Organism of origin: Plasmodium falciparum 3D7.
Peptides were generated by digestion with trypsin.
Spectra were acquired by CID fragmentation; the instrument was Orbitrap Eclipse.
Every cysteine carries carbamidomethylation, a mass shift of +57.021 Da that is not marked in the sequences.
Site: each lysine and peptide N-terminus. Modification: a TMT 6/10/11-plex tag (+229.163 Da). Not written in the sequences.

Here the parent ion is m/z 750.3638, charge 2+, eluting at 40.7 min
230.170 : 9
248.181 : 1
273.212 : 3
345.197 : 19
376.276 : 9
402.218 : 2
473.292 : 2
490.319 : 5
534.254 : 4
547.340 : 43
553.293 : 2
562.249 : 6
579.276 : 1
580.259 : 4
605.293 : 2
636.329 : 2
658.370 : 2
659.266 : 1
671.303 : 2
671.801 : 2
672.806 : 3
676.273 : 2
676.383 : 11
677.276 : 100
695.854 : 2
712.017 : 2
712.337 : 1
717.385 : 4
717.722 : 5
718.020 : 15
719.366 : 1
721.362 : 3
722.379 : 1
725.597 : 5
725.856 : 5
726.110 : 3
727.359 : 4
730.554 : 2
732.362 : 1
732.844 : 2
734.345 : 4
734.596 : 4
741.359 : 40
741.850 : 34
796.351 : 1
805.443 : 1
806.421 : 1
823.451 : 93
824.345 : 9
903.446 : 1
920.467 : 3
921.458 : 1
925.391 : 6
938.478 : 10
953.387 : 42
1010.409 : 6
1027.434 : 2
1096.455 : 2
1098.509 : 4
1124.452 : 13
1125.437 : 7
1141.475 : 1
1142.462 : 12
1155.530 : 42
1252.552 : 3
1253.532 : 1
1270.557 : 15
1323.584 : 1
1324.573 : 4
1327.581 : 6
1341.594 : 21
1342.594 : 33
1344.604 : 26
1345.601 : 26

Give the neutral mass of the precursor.
With 1.00728 as the proton mass, (m/z − 1.00728) × 2 = 1498.713 Da.

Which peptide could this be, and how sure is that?
DGCDFEGNK (0.99)

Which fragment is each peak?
{"y1+": 376.28, "y2+": 490.32, "y3+": 547.34, "y4+": 676.38, "y5+": 823.45, "y6+": 938.48, "y7+": 1098.51, "y8+": 1155.53, "b1+": 345.20, "b2+": 402.22, "b3+": 562.25, "b4+": 677.28, "b5+": 824.35, "b6+": 953.39, "b7+": 1010.41, "b8+": 1124.45, "y2-NH3+": 473.29, "y4-H2O+": 658.37, "y5-H2O+": 805.44, "y5-NH3+": 806.42, "y6-H2O+": 920.47, "y6-NH3+": 921.46, "b4-H2O+": 659.27, "a3+": 534.25, "a5+": 796.35, "a6+": 925.39, "a8+": 1096.46, "parent-H2O++": 741.36, "parent-NH3++": 741.85, "intact tag": 230.17}

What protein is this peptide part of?
Serine/arginine-rich splicing factor 1 (PF3D7_0517300, Q8I3T5), residues 67 to 75.